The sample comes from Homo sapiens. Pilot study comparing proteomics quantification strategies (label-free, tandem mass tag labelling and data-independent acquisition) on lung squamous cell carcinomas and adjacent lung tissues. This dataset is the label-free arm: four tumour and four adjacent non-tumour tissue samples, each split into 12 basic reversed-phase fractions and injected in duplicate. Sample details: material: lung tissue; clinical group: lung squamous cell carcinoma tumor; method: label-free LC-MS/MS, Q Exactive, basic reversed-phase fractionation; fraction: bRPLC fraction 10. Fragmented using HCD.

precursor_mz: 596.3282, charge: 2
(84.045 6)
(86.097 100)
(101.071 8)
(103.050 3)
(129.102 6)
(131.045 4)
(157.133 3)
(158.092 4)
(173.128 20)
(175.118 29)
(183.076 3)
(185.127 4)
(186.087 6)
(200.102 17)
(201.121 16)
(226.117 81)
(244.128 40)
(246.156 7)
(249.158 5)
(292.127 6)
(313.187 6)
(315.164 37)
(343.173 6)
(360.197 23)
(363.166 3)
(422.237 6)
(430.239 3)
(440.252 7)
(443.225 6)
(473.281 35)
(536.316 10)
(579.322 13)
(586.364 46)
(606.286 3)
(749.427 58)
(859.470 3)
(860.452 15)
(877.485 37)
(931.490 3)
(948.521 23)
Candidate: [+43.0058]-SLAQYLINAR [confident]
Modifications: carbamylation on the N-terminus
Calculated mass: 1190.6408 Da
Precursor error: +0.9 ppm
Share of listed intensity explained: 87%
Bond coverage: 9 of 9
Measured neutral mass: 1190.642 Da
Peak annotations: 84.045: imm. Q-NH3, 86.097: imm. L/I, 101.071: imm. Q, 103.050: a1, 131.045: b1, 157.133: int. LA-CO, 158.092: y1-NH3, 175.118: y1, 185.127: int. LA, 186.087: int. NA, 200.102: int. AQ, 226.117: b2-H2O, 244.128: b2, 246.156: y2, 292.127: int. QY, 313.187: int. LAQ, 315.164: b3, 343.173: y3-NH3, 360.197: y3, 363.166: int. AQY, 443.225: b4, 473.281: y4, 586.364: y5, 606.286: b5, 749.427: y6, 860.452: y7-NH3, 877.485: y7, 931.490: y8-NH3, 948.521: y8